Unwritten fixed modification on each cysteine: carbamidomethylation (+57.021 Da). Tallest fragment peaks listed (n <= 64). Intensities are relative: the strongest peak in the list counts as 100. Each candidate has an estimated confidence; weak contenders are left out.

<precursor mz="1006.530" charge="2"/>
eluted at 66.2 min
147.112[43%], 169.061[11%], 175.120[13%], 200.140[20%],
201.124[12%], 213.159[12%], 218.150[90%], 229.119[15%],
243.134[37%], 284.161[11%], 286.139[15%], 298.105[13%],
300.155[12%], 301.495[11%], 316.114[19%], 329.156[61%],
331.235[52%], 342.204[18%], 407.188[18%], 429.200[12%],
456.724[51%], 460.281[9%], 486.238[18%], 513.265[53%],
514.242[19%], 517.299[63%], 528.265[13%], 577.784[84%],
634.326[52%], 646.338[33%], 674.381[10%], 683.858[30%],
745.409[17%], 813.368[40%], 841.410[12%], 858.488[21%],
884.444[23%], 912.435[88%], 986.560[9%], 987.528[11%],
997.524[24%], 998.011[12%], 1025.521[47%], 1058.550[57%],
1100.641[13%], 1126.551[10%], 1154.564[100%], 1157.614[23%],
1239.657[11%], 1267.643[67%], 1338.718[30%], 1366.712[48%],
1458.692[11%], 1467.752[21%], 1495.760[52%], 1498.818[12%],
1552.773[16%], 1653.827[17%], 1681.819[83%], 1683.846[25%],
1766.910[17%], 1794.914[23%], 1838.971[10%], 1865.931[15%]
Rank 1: RGDNAPMAVIELVEGEIAK - 99%
PTMs: none; Matched intensity: 87%; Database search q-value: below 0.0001; From protein: Large ribosomal subunit protein bL17 (rplQ, A0ABY6IA28); Precursor neutral mass: 2011.045 Da; Order not shown by the fragments: R1-D3, N4-A5, P6-A8
Matched peaks:
* 147.112 = y1
* 200.140 = y2-18
* 201.124 = y2-17
* 213.159 = int(VI)
* 218.150 = y2
* 229.119 = int(VE)
* 243.134 = int(IE)
* 286.139 = int(VEG)
* 298.105 = int(EGE-18)
* 300.155 = int(GEI)
* 316.114 = int(EGE)
* 329.156 = b3
* 331.235 = y3
* 342.204 = int(VIE)
* 429.200 = int(EGEI)
* 456.724 = b9^2
* 460.281 = y4
* 486.238 = a5
* 513.265 = b10^2
* 514.242 = b5
* 517.299 = y5
* 577.784 = b11^2
* 634.326 = b12^2
* 646.338 = y6
* 683.858 = b13^2
* 745.409 = y7
* 813.368 = b8
* 841.410 = b16^2
* 858.488 = y8
* 884.444 = a9
* 912.435 = b9
* 987.528 = y9
* 997.524 = precursor-18^2
* 998.011 = precursor-17^2
* 1025.521 = b10
* 1154.564 = b11
* 1239.657 = a12
* 1267.643 = b12
* 1338.718 = a13
* 1366.712 = b13
* 1467.752 = a14
* 1495.760 = b14
* 1498.818 = y14
* 1552.773 = b15
* 1653.827 = a16
* 1681.819 = b16
* 1766.910 = a17
* 1794.914 = b17
* 1865.931 = b18

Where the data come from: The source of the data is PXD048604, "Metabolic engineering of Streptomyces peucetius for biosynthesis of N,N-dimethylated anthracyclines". This sample is of Streptomyces peucetius subsp. caesius origin. Enzymatic digestion was performed using trypsin. The measurements used Q Exactive HF as the mass spectrometer and HCD for fragmentation.